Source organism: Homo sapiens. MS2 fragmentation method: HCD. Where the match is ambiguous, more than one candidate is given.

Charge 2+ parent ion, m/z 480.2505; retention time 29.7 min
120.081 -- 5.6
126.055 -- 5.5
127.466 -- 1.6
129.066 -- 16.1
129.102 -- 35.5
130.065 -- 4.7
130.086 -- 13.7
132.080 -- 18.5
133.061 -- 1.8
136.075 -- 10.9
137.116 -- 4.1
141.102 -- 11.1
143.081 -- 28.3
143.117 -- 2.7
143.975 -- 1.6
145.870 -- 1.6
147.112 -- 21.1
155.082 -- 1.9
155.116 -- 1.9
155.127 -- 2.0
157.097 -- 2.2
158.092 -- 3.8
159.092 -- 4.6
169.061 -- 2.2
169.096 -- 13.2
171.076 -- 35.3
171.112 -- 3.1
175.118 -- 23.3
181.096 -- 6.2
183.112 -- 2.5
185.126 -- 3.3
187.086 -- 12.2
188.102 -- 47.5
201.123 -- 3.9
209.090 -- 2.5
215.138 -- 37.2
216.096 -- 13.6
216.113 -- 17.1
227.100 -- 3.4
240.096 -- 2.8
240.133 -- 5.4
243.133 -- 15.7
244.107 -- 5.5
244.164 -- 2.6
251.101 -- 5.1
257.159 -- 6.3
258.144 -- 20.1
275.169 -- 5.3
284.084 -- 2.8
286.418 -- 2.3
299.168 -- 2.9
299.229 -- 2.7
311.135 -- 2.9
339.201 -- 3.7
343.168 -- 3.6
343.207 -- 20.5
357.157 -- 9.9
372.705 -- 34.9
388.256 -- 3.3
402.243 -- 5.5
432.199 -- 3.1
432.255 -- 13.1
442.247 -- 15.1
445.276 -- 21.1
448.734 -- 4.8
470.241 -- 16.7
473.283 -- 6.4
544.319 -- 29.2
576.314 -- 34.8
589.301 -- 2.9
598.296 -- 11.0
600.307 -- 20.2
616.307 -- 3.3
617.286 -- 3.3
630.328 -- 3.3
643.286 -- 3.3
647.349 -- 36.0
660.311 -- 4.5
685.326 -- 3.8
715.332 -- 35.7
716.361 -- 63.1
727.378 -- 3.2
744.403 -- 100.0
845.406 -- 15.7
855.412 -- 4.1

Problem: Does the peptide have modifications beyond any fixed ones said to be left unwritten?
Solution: No modifications to list.

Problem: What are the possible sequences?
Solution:
1. NTPAMGLQK	99%

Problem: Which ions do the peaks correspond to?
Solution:
147.11 y1+
275.17 y2+
388.26 y3+
445.28 y4+
576.31 y5+
647.35 y6+
744.40 y7+
372.71 y7++
216.10 b2+
685.33 b7+
129.10 y1-H2O+
130.09 y1-NH3+
257.16 y2-H2O+
258.14 y2-NH3+
630.33 y6-NH3+
727.38 y7-NH3+
188.10 a2+
299.17 internal-GLQ
357.16 internal-PAMG
470.24 internal-PAMGL
598.30 internal-PAMGLQ